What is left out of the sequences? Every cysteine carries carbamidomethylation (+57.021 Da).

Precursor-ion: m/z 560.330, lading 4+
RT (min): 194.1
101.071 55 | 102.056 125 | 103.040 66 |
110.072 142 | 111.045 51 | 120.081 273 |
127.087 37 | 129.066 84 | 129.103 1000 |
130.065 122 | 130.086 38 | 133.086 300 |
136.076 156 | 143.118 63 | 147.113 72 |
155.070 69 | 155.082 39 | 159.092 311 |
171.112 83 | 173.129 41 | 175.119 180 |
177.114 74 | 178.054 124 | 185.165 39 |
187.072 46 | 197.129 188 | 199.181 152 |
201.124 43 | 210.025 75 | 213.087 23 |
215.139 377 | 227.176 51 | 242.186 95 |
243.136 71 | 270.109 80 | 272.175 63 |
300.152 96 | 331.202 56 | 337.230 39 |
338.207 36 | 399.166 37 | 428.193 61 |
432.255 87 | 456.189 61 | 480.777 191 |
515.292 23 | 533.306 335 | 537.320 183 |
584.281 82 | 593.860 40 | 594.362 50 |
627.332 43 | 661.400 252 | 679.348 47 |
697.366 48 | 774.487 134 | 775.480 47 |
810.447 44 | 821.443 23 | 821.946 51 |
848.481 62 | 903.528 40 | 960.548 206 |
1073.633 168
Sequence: EILLKGPDWILGEIKTSGLR
Probability correct: 99%
Modified residues: none
Bond coverage: 11 of 19
From protein: NADH dehydrogenase [ubiquinone] flavoprotein 1, mitochondrial (NDUFV1, P49821)
Precursor neutral mass: 2237.291 Da
Stretches of unproven order: E1-I2, L3-K5, G6-W9, S17-L19
Assignments: {"a1": 102.06, "imm. W": 159.09, "y1": 175.12, "a2": 215.14, "b2": 243.14, "int. GPD": 270.11, "y6(2+)": 331.20, "b3-H2O": 338.21, "int. PDW": 399.17, "y4": 432.26, "int. GPDW": 456.19, "y9(2+)": 480.78, "y5-H2O": 515.29, "y5": 533.31, "y10(2+)": 537.32, "y11(2+)": 593.86, "y11(2+)+i": 594.36, "y6": 661.40, "y7": 774.49, "y15(2+)": 821.44, "b8-H2O": 848.48, "y8": 903.53, "y9": 960.55, "y10": 1073.63}

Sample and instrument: The sample was taken from Homo sapiens. Sample conditions: material: peripheral blood mononuclear cells; treatment: inflammatory stimulation plus dexamethasone; extract: nuclear proteins; method: Q Exactive LC-MS/MS. Protein digestion was performed with trypsin. Peptides were fragmented with HCD.